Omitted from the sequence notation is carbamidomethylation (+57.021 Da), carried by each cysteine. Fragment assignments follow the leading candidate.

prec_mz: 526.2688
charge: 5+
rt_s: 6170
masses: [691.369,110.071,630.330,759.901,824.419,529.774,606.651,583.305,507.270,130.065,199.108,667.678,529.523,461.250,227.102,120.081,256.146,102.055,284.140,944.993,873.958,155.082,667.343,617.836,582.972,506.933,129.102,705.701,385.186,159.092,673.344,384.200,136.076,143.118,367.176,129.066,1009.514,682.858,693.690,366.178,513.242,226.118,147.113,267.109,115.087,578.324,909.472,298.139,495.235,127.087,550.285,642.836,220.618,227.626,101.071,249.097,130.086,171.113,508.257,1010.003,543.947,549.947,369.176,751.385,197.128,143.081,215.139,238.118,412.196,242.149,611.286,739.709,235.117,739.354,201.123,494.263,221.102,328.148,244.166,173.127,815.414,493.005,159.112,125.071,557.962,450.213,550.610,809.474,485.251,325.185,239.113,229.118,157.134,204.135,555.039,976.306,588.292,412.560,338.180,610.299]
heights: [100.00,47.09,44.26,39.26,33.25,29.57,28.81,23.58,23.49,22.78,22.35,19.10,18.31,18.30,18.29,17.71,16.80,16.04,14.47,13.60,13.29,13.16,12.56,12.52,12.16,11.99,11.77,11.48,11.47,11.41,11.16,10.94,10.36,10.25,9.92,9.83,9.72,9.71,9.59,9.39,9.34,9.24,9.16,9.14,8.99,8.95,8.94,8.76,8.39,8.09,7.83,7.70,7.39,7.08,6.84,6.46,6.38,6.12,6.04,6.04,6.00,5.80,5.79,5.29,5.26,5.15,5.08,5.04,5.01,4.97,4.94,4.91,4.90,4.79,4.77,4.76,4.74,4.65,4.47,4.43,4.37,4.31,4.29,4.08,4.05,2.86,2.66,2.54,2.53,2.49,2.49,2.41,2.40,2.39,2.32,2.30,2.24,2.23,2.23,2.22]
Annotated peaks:
  691.37 y11++
  110.07 imm(H)
  630.33 y16+++
  759.90 y12++
  824.42 y13++
  606.65 y15+++
  583.31 y14+++ M+1
  199.11 int. TP
  461.25 y11+++
  227.10 int. PE
  120.08 imm(F)
  256.15 int. PW-CO
  102.06 imm(E)
  284.14 int. PW
  944.99 y16++
  873.96 y14++
  155.08 int. GP
  582.97 y14+++
  506.93 y12+++
  705.70 y18+++
  385.19 int. PWT
  159.09 imm(W)
  673.34 y17+++
  384.20 a4
  143.12 int. AV-CO
  367.18 int. PWT-H2O
  129.07 b2
  1009.51 y17++
  682.86 y11-NH3++
  366.18 int. VEH
  513.24 b5
  226.12 b3
  267.11 int. EH
  115.09 int. AA-CO
  578.32 y9++
  909.47 y15++
  298.14 int. PEA
  495.24 b5-H2O
  127.09 int. GP-CO
  550.29 y13+++ M+1
  642.84 y10++
  101.07 a2
  249.10 int. EH-H2O
  171.11 int. AV
  549.95 y13+++
  369.18 int. PEAA
  751.39 y12-NH3++
  143.08 int. AA
  412.20 b4
  242.15 int. QL
  611.29 int. PWTPE
  235.12 int. HP
  201.12 int. VE-CO
  328.15 int. TPE
  815.41 y13-H2O++
  485.25 a5
  239.11 int. EH-CO
  229.12 int. VE
  588.29 y4
  610.30 b6
Candidate peptides:
1. AGPWTPEAAVEHPEAVRQLHREF (prob. 0.99)
PTMs: none | Chemical formula: C118H175N35O34 | Calculated mass: 2626.3041 Da | Precursor error: +1.3 ppm | Share of listed intensity explained: 73% | Bond coverage: 14 of 22 | Protein: Betaine--homocysteine S-methyltransferase 1 (BHMT, Q93088) | Location: 41-63 | Precursor neutral mass: 2626.308 Da | Order not shown by the fragments: A1-G2, A15-L19, H20-F23

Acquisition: Sample source (organism): Homo sapiens. Frag. method: HCD.